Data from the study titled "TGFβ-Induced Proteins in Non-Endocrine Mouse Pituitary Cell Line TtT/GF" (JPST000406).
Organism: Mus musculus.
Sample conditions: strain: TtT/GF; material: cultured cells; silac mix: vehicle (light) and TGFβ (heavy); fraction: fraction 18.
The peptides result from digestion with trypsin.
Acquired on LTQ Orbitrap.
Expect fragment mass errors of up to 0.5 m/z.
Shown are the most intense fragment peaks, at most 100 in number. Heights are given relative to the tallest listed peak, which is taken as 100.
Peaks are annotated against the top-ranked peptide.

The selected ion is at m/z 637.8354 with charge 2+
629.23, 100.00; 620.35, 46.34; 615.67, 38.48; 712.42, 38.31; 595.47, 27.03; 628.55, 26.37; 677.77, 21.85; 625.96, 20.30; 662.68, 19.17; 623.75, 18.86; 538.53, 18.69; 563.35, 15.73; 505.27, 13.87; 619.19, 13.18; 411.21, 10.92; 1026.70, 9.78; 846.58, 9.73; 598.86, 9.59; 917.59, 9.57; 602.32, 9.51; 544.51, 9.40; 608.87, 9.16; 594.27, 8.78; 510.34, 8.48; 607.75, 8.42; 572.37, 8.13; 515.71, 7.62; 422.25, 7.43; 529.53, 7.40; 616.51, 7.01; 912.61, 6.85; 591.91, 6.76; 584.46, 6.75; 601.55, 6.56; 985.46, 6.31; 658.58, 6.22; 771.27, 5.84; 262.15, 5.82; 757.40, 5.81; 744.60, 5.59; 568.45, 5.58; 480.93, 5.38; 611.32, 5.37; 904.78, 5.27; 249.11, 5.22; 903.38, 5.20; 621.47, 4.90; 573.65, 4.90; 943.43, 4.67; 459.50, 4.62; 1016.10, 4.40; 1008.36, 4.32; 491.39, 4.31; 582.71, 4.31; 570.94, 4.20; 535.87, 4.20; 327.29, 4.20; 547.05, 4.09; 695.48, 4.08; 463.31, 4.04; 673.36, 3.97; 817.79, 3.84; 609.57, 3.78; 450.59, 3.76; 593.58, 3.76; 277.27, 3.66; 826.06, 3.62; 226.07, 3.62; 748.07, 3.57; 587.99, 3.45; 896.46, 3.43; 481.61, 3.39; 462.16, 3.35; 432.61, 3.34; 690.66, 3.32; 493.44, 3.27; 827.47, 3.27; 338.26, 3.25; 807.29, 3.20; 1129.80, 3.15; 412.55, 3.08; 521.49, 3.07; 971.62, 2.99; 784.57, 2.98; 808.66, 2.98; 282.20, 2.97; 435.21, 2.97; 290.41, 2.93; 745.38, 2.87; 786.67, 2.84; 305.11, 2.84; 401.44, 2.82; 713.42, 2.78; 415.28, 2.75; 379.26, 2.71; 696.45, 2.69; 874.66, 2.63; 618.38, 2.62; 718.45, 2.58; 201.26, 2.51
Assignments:
249.11 b2
411.21 y4
422.25 a4
510.34 y5
563.35 b5
594.27 y6-NH3
611.32 y6
629.23 precursor-H2O²⁺
712.42 y7
713.42 y7 13C
912.61 y9
1026.70 y10
Ranking:
  FTNSLTTVGSNK[+6.0201] (high, 99%)
Mods: a heavy SILAC label on K12
Monoisotopic mass: 1273.6610 Da
Mass error: -3.7 ppm
Matched intensity: 26%
Source protein: Protein Noxp20 (Fam114a1, Q9D281)
Species: Mus musculus
Neutral mass: 1273.656 Da
Residues the ladder does not order: F1-T2, S4-L5, G9-K12